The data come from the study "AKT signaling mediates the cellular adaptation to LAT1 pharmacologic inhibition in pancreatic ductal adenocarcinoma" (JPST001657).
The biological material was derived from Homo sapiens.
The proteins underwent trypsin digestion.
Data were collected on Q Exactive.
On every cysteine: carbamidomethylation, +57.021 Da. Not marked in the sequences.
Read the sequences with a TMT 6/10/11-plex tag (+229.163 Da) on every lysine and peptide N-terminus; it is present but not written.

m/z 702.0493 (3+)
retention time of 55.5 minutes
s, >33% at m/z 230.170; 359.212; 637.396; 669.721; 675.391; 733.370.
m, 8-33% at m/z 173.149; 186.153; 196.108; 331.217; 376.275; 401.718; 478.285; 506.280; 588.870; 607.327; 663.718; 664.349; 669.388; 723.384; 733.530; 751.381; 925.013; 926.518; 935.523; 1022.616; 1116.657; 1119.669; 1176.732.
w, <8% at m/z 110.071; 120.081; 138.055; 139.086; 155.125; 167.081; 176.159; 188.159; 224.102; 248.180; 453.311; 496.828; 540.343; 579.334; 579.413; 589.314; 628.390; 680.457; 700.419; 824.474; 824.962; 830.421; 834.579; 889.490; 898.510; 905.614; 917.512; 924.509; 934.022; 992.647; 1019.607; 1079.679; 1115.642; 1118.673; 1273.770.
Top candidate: EFTGS[+79.9663]PPSSATKK 99%
Mods: phosphorylation on S5 | Explained intensity: 65% | Protein: TBC1 domain family member 5 (TBC1D5, Q92609) | Organism: Homo sapiens | Measured neutral mass: 2103.126 Da | Stretches of unproven order: none
Labelled peaks:
mz,ion
120.081,immonium F
230.170,tag ion
331.217,a1
359.212,b1
376.275,y1
453.311,y4++
478.285,a2
496.828,y5++
506.280,b2
540.343,y6++
579.334,a3
588.870,y7++
589.314,b3-H2O
607.327,b3
628.390,y8-H2O++
637.396,y8++
664.349,b4
669.388,precursor-H3PO4+++
669.721,precursor-H3PO4+++ iso1
700.419,y10-H3PO4++
733.370,b5-H3PO4
733.530,y2
824.474,y12-H3PO4++
830.421,b6-H3PO4
834.579,y3
905.614,y4
992.647,y5
1079.679,y6
1176.732,y7